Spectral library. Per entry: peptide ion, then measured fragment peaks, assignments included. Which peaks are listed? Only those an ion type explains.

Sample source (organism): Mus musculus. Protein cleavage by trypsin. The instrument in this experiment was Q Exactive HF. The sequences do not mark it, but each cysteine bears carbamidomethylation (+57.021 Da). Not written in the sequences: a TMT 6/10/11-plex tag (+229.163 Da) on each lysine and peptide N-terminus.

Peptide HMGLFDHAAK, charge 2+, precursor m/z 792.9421
110.072|13 [immonium H], 189.069|1 [MG internal], 209.104|5 [HA internal]
225.099|2 [DH-CO internal], 230.170|100 [cleaved tag], 253.093|3 [DH internal]
302.154|1 [MGL internal], 324.131|2 [DHA internal], 339.234|20 [a1]
367.229|45 [b1], 376.276|27 [y1], 400.162|3 [FDH internal]
447.313|28 [y2], 470.277|6 [a2], 471.200|1 [FDHA internal]
498.270|16 [b2], 518.350|22 [y3], 534.271|2 [b7++]
555.292|19 [b3], 640.380|11 [a4], 655.410|42 [y4]
668.376|17 [b4], 770.437|8 [y5], 787.449|4 [a5]
815.446|9 [b5], 917.505|7 [y6], 930.472|39 [b6]
1039.535|6 [a7], 1067.530|9 [b7], 1087.611|8 [y8]
1110.571|3 [a8], 1138.577|6 [b8], 1209.602|3 [b9]
1218.649|7 [y9]
How sure: 0.99

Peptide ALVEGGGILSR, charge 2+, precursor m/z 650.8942
102.055|3 [immonium E], 112.087|8 [immonium R-NH3], 158.092|12 [y1-NH3]
175.119|44 [y1], 201.124|8 [LS internal], 230.170|100 [cleaved tag]
245.124|14 [y2-NH3], 262.152|6 [y2], 273.212|26 [a1]
285.156|3 [GGGI internal], 301.207|50 [b1], 358.209|10 [y3-NH3]
375.235|3 [y3], 386.203|4 [y8-NH3++], 386.297|10 [a2]
414.291|38 [b2], 485.366|5 [a3], 513.360|22 [b3]
614.406|3 [a4], 642.405|13 [b4], 659.384|32 [y7]
756.448|13 [b6], 770.415|3 [y8-H2O], 788.429|12 [y8]
813.468|65 [b7], 887.497|17 [y9], 898.556|9 [a8]
926.555|19 [b8], 1000.584|14 [y10]
How sure: 0.99

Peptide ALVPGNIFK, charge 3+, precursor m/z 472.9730
120.081|21 [immonium F], 155.082|10 [PG internal], 230.171|36 [cleaved tag]
269.125|19 [PGN internal], 273.213|8 [a1], 301.208|39 [b1]
359.250|2 [y1-NH3], 376.276|59 [y1], 386.297|17 [a2]
414.292|100 [b2], 485.366|15 [a3], 505.335|2 [y2-H2O]
513.361|91 [b3], 523.345|67 [y2], 636.429|5 [y3]
667.435|15 [b5], 753.483|6 [a6], 781.479|13 [b6]
790.467|2 [y5-NH3], 807.494|2 [y5]
How sure: 0.99

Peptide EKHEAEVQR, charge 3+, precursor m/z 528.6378
101.072|15 [immonium Q], 102.056|17 [immonium E], 110.072|32 [immonium H]
112.087|16 [immonium R-NH3], 158.093|21 [y1-NH3], 175.119|80 [y1]
230.170|100 [cleaved tag], 286.151|15 [y2-NH3], 331.218|12 [a1]
358.739|11 [b2++], 359.213|16 [b1], 402.247|18 [y3]
427.268|17 [b3++], 491.790|35 [b4++], 584.316|8 [y5-H2O]
591.831|42 [b6++], 602.326|26 [y5], 613.350|11 [y8++]
731.370|17 [y6], 868.429|17 [y7]
How sure: 0.99